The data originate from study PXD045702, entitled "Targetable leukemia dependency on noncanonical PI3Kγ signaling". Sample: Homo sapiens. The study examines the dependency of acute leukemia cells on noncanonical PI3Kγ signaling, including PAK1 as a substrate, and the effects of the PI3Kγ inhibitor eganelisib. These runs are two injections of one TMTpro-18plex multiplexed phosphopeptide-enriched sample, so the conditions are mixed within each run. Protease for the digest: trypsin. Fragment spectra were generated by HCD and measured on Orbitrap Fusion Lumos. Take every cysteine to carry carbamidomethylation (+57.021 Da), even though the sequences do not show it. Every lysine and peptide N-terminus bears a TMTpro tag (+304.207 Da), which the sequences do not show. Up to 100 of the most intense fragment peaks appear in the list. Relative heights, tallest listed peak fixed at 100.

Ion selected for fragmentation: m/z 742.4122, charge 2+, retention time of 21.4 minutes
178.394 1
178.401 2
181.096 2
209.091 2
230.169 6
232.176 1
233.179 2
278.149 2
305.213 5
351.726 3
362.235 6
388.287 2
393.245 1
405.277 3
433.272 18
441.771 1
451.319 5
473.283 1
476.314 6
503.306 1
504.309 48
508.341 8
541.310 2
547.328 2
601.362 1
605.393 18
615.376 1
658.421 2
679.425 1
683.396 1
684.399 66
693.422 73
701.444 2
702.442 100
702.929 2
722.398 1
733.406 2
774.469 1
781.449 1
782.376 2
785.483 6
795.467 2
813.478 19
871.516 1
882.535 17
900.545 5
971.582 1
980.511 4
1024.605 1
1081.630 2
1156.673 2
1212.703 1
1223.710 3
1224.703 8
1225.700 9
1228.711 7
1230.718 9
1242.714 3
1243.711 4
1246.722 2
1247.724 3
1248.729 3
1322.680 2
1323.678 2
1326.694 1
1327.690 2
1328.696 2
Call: GAAPT[Phospho]PPGK (almost certain)
Formula: C51[13C]14H109N12[15N]4O20P; Intensity explained: 75%; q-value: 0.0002; Measured neutral mass: 1482.810 Da; Order taken from the database: none
Matched peaks: {"702.442": "y4", "693.422": "parent-98^2", "684.399": "b5-98", "504.309": "b3", "433.272": "b2", "605.393": "y3", "882.535": "y6-98", "508.341": "y2", "785.483": "y5-98", "476.314": "a3", "362.235": "b1", "305.213": "whole tag", "451.319": "y1", "980.511": "y6", "405.277": "a2", "351.726": "y4^2", "733.406": "parent-18^2", "782.376": "b5", "441.771": "y6-98^2", "601.362": "b4", "1024.605": "y8-98", "393.245": "y5-98^2", "781.449": "b6-98"}